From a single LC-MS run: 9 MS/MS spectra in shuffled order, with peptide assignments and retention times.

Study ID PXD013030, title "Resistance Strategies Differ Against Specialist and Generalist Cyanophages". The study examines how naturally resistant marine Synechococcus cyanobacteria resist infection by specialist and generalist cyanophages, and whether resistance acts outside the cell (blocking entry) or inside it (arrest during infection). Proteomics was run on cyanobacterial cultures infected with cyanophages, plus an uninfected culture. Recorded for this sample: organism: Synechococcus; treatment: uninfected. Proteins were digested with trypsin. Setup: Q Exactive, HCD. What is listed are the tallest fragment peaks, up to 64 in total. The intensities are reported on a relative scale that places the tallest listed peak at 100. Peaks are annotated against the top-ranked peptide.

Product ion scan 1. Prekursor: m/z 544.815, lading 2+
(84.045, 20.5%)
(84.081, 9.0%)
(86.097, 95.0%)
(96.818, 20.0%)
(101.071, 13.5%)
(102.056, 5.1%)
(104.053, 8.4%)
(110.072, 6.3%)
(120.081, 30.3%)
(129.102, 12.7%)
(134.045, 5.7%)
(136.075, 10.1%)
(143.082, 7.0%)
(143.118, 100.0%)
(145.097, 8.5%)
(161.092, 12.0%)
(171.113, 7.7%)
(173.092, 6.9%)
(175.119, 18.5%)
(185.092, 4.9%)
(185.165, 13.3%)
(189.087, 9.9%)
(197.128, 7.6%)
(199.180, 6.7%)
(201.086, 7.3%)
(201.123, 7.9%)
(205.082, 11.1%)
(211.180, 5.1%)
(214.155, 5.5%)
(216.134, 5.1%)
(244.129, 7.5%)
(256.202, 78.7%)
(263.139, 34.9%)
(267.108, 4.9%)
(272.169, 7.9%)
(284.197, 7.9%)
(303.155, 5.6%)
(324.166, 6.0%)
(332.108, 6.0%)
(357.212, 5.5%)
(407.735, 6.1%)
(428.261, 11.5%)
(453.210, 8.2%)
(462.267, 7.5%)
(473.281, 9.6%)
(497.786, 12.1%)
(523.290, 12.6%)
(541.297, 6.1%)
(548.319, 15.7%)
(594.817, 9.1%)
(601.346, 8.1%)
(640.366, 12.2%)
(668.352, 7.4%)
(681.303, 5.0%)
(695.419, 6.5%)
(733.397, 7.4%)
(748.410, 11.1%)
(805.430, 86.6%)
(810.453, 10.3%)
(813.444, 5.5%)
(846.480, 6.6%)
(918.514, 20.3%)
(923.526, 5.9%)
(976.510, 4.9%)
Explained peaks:
175.119  y1 +R
473.281  y4 +GLQ
601.346  y5 +Q
748.410  y6 +F
805.430  y7 +G
918.514  y8 +L
171.113  b1 +[Carbamidomethyl]-L
284.197  b2 +L
143.118  a1
256.202  a2
84.045  imm(Q-17)
86.097  imm(L/I)
101.071  imm(Q)
120.081  imm(F)
ID: [Carbamidomethyl]-LLGFQGLQR
Match confidence: fairly high, 85%
Competing matches: other (very low, 15%)
Eluted at 146.4 min

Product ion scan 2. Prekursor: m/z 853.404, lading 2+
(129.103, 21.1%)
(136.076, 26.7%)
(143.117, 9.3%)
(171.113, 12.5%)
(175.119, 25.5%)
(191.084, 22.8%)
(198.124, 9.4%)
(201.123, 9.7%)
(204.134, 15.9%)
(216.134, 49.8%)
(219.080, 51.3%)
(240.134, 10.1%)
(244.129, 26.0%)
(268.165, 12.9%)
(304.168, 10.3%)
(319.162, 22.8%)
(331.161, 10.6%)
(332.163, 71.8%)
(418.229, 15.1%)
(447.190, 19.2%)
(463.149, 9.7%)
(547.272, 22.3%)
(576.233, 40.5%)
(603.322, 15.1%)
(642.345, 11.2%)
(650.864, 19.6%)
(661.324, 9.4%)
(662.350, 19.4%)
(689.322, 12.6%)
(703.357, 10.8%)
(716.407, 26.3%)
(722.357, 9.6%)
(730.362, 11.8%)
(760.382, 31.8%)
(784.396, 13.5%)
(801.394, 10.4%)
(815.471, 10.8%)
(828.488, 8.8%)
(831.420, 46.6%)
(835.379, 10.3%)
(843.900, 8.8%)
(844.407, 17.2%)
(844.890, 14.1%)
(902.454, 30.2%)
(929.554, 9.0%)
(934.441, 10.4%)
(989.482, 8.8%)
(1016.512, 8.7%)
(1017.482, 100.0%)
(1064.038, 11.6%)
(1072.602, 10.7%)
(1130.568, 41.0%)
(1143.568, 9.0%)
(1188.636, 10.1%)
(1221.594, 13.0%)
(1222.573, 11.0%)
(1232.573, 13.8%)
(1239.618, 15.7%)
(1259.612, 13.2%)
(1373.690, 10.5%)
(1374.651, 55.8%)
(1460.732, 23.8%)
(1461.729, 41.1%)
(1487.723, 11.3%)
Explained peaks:
204.134  y2 +GK
319.162  y3 +D
418.229  y4 +V
547.272  y5 +E
703.357  y7 +GV
760.382  y8 +G
831.420  y9 +A
902.454  y10 +A
1017.482  y11 +N[Deamidated]
1130.568  y12 +I
1259.612  y13 +E
1487.723  y15 +ID
219.080  b2 +M[Oxidation]A
332.163  b3 +I
447.190  b4 +D
576.233  b5 +E
689.322  b6 +I
129.103  y1-18
268.165  b3-64
191.084  a2
304.168  a3
661.324  a6
844.890  prec-17^2+
ID: M[Oxidation]AIDEIN[Deamidated]AAGGVEVDGK
Match confidence: high, 99%
Eluted at 119.4 min

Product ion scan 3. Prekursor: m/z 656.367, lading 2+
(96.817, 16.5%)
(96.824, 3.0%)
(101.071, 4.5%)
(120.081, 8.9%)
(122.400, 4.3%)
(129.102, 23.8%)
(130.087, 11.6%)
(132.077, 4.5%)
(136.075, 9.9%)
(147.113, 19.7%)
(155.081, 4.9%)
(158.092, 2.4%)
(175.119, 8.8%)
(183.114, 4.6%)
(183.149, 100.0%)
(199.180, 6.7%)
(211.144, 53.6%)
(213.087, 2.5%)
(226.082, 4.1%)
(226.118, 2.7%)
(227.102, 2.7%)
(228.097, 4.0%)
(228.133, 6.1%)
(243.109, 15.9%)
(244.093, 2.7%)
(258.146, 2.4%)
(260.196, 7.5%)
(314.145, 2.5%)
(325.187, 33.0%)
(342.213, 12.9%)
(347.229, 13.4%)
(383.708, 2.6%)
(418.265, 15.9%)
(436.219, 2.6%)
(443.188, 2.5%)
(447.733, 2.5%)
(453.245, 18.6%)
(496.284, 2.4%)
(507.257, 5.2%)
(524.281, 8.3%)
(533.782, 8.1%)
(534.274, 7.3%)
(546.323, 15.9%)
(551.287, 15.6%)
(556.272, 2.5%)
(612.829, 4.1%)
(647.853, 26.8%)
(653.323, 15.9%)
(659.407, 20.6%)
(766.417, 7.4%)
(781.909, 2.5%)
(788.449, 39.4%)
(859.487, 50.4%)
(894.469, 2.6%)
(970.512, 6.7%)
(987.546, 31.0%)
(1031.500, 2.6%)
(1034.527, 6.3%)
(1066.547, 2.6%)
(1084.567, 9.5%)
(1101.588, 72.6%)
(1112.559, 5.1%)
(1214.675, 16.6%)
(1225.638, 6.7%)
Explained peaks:
147.113  y1 +K
260.196  y2 +I
347.229  y3 +S
418.265  y4 +A
546.323  y5 +Q
659.407  y6 +I
788.449  y7 +E
859.487  y8 +A
987.546  y9 +Q
1101.588  y10 +N
1214.675  y11 +L
211.144  b2 +PL
325.187  b3 +N
453.245  b4 +Q
524.281  b5 +A
653.323  b6 +E
894.469  b8 +IQ
129.102  y1-18
130.087  y1-17
970.512  y9-17
1084.567  y10-17
436.219  b4-17
507.257  b5-17
1034.527  b10-18
183.149  a2
496.284  a5
647.853  prec-17^2+
228.133  LN internal
243.109  NQ internal
314.145  NQA internal
443.188  NQAE internal
101.071  imm(Q)
ID: PLNQAEIQASIK
Match confidence: high, 99%
Eluted at 119.7 min

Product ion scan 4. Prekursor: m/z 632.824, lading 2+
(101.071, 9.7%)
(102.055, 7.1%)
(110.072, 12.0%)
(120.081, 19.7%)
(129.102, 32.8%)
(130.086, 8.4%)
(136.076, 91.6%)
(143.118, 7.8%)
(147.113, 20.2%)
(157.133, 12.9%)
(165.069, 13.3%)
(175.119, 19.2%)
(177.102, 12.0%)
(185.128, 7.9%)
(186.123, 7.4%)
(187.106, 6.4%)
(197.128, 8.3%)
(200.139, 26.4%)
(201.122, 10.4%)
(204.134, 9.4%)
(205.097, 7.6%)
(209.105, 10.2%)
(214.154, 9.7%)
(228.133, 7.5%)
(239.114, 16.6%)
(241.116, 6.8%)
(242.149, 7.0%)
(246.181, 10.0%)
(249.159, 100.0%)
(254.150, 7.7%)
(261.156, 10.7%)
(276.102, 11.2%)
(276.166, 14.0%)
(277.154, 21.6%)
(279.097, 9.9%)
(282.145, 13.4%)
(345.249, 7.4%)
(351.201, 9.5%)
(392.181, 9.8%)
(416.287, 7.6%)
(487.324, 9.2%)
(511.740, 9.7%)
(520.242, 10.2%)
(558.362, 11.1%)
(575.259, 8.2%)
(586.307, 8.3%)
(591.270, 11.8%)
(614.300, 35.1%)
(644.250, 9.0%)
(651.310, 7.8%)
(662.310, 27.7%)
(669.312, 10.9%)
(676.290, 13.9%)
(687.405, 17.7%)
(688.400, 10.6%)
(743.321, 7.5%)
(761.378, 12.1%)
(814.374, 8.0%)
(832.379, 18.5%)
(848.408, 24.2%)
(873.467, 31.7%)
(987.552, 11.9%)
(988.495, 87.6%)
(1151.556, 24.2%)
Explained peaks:
147.113  y1 +K
246.181  y2 +V
345.249  y3 +V
416.287  y4 +A
487.324  y5 +A
558.362  y6 +A
687.405  y7 +E
873.467  y9 +GE
988.495  y10 +N[Deamidated]
1151.556  y11 +Y
277.154  b2 +IY
392.181  b3 +N[Deamidated]
129.102  y1-18
130.086  y1-17
249.159  a2
242.149  AAV internal
279.097  YN[Deamidated] internal
102.055  imm(E)
136.076  imm(Y)
ID: IYN[Deamidated]GEEAAAVVK
Match confidence: high, 99%
Eluted at 98.0 min

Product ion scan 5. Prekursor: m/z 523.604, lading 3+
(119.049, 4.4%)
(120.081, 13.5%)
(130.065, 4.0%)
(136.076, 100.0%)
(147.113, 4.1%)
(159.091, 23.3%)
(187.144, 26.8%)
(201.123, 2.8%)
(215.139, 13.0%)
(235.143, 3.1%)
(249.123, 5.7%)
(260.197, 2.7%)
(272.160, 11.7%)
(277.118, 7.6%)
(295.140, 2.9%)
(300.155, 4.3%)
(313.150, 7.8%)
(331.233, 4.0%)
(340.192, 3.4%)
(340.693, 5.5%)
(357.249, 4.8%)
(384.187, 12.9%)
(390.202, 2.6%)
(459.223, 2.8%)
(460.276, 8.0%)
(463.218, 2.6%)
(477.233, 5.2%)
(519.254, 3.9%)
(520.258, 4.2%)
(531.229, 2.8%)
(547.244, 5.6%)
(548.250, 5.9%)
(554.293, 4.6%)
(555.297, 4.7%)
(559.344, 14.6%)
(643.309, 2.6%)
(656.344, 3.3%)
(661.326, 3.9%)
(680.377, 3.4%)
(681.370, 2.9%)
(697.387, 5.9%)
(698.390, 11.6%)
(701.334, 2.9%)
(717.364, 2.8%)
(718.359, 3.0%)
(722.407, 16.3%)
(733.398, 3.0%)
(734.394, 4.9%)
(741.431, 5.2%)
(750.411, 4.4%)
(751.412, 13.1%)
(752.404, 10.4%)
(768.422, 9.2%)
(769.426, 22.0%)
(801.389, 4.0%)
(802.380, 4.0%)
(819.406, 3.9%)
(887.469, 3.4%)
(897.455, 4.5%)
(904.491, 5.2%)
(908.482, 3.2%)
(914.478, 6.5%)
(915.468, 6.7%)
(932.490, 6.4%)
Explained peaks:
147.113  y1 +K
260.197  y2 +L
331.233  y3 +A
460.276  y4 +E
559.344  y5 +V
722.407  y6 +Y
908.482  y7 +W
277.118  b2 +FE
390.202  b3 +L
477.233  b4 +S
459.223  b4-18
643.309  b6-18
249.123  a2
201.123  LS internal
300.155  VEA internal
463.218  YVEA internal
120.081  imm(F)
136.076  imm(Y)
159.091  imm(W)
ID: FELSPSWYVEALK
Match confidence: high, 99%
Eluted at 213.9 min

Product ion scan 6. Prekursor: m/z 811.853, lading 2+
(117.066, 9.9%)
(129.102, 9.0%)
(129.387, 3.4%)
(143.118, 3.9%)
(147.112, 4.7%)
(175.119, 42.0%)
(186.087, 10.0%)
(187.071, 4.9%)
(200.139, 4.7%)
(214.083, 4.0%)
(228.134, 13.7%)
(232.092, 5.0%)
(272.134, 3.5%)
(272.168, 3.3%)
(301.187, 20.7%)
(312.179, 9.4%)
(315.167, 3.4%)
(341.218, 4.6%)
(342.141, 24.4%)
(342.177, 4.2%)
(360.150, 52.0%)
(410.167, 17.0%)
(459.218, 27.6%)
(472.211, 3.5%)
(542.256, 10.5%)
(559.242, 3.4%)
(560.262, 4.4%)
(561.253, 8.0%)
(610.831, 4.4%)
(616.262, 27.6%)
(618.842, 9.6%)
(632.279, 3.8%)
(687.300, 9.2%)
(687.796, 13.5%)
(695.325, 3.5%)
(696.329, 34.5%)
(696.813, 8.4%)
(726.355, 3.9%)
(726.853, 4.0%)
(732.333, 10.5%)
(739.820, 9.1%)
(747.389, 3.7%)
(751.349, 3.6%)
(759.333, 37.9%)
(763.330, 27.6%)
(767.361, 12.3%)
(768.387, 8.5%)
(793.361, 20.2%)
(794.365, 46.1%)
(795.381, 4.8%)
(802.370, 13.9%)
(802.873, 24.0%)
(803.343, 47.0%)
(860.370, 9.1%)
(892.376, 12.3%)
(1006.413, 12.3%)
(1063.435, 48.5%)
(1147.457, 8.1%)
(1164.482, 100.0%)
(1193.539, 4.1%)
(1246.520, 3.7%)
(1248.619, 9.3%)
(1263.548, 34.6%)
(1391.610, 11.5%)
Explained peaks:
175.119  y1 +R
312.179  y2 +H
472.211  y3 +C[Carbamidomethyl]
559.242  y4 +S
616.262  y5 +G
763.330  y6 +F
892.376  y7 +E
1006.413  y8 +N
1063.435  y9 +G
1164.482  y10 +T
1263.548  y11 +V
632.279  y11^2+
1391.610  y12 +Q
739.820  y13^2+ +S
232.092  b2 +[Carbamidomethyl]-SS
360.150  b3 +Q
459.218  b4 +V
560.262  b5 +T
860.370  b8 +GNE
1147.457  y10-17
1246.520  y11-17
687.300  y12-18^2+
687.796  y12-17^2+
214.083  b2-18
342.141  b3-18
542.256  b5-18
117.066  a1
803.343  prec-17^2+
200.139  QV-28 internal
228.134  QV internal
315.167  SQV internal
ID: [Carbamidomethyl]-SSQVTGNEFGSC[Carbamidomethyl]HR
Match confidence: fairly high, 85%
Competing matches: other (very low, 15%)
Eluted at 61.0 min

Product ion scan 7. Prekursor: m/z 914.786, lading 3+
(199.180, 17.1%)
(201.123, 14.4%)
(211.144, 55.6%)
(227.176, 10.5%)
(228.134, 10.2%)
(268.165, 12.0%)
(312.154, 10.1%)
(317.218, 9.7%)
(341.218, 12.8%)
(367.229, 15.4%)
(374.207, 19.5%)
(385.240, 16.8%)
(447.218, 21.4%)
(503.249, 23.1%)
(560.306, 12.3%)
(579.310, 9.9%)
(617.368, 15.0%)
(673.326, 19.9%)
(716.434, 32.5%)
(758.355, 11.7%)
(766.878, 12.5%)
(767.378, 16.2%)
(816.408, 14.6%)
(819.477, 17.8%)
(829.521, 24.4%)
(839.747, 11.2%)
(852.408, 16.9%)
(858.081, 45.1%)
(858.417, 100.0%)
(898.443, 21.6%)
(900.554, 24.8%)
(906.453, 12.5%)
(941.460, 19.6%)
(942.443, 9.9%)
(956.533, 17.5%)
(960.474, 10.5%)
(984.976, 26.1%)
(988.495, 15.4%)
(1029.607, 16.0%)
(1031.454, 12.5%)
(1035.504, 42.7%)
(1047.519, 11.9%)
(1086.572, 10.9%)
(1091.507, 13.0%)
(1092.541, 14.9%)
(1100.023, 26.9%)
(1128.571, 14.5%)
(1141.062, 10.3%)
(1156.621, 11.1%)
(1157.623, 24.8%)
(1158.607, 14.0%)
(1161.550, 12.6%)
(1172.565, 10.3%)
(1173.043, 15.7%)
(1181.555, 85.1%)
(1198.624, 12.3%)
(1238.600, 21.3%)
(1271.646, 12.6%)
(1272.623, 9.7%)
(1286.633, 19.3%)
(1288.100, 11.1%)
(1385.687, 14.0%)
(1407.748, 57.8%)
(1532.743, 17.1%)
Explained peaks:
317.218  y3 +GLK
819.477  y8
956.533  y9 +H
1156.621  y11 +AE
1271.646  y12 +D
1385.687  y13 +N
1532.743  y14 +F
766.878  y14^2+
816.408  y15^2+ +V
941.460  y17^2+ +SY
984.976  y18^2+ +S
1035.504  y19^2+ +T
1100.023  y20^2+ +Q[Deamidated]
1181.555  y21^2+ +Y
1286.633  y23^2+ +PI
858.081  y23^3+
268.165  b3 +AVP
758.355  y14-17^2+
1091.507  y20-17^2+
1172.565  y21-18^2+
1173.043  y21-17^2+
374.207  PIY internal
503.249  PIYQ[Deamidated] internal
767.378  y14^2+ isotope
858.417  y23^3+ isotope
ID: AVPIYQ[Deamidated]TSSYVFNDAEHGANLFGLK
Match confidence: high, 98%
Eluted at 223.8 min

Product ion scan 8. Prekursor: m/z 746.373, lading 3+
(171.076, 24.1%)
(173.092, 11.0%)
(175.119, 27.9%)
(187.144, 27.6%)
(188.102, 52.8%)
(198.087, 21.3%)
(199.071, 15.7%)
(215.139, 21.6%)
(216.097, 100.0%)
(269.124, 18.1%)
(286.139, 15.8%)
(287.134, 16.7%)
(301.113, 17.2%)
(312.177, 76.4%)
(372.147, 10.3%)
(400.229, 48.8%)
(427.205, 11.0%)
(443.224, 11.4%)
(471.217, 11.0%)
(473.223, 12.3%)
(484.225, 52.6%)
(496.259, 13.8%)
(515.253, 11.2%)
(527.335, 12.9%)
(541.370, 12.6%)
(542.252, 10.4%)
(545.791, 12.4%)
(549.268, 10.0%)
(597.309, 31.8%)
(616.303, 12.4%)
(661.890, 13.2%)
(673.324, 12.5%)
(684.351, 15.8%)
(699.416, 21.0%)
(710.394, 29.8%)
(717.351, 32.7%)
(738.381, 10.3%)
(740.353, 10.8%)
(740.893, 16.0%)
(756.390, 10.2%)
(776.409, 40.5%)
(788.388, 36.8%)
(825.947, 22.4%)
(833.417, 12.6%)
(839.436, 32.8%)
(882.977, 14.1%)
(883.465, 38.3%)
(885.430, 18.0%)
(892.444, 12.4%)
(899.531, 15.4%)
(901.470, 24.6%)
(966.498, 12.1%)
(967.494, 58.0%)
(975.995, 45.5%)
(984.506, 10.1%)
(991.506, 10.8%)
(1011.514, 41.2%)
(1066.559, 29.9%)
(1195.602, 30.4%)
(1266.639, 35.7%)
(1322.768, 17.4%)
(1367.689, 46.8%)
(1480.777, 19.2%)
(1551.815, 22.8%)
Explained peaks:
175.119  y1 +R
312.177  y2 +H
427.205  y3 +D
484.225  y4 +G
597.309  y5 +L
710.394  y6 +L
839.436  y7 +Q[Deamidated]
967.494  y8 +Q
1066.559  y9 +V
1195.602  y10 +E
1266.639  y11 +A
1367.689  y12 +T
684.351  y12^2+
1480.777  y13 +L
740.893  y13^2+
1551.815  y14 +A
776.409  y14^2+
825.947  y15^2+ +V
975.995  y18^2+ +GQD
1011.514  y19^2+ +A
216.097  b2 +NT
287.134  b3 +A
198.087  b2-18
199.071  b2-17
269.124  b3-18
188.102  a2
173.092  TA internal
187.144  LT-28 internal
215.139  LT internal
286.139  DVA internal
301.113  GQD internal
ID: NTAGQDVALTAEVQQ[Deamidated]LLGDHR
Match confidence: fairly high, 95%
Eluted at 218.8 min

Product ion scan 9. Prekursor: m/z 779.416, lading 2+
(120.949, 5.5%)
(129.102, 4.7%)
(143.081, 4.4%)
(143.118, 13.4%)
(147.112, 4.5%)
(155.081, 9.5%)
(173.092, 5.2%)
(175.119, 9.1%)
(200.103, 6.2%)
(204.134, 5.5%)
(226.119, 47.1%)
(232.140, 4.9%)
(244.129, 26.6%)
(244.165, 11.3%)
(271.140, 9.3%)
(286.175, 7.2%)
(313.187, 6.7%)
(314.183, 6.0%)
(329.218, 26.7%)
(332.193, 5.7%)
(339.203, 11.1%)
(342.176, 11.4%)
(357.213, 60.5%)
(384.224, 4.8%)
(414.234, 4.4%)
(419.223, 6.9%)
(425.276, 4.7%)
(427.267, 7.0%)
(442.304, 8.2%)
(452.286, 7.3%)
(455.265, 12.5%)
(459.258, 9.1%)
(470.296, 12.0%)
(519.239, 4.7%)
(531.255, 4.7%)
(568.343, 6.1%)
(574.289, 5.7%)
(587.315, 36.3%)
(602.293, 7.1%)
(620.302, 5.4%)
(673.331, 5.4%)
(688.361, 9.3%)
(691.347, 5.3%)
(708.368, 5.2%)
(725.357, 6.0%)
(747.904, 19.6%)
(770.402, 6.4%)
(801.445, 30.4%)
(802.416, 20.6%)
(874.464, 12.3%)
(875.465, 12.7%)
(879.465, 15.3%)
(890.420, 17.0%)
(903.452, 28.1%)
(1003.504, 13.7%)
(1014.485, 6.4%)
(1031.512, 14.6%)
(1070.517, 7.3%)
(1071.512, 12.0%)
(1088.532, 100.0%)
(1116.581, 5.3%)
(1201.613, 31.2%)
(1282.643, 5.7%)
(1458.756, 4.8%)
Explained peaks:
147.112  y1 +K
332.193  y4 +GGA
419.223  y5 +S
587.315  y7 +PA
688.361  y8 +T
903.452  y10 +TN
1031.512  y11 +Q
1088.532  y12 +G
1201.613  y13 +I
173.092  b2 +AT
244.129  b3 +A
357.213  b4 +L
470.296  b5 +I
129.102  y1-18
314.183  y4-18
1014.485  y11-17
1070.517  y12-18
1071.512  y12-17
155.081  b2-18
226.119  b3-18
339.203  b4-18
452.286  b5-18
329.218  a4
442.304  a5
770.402  prec-18^2+
286.175  TAL internal
ID: ATALIGQTNTPASGGAK
Match confidence: high, 99%
Eluted at 77.6 min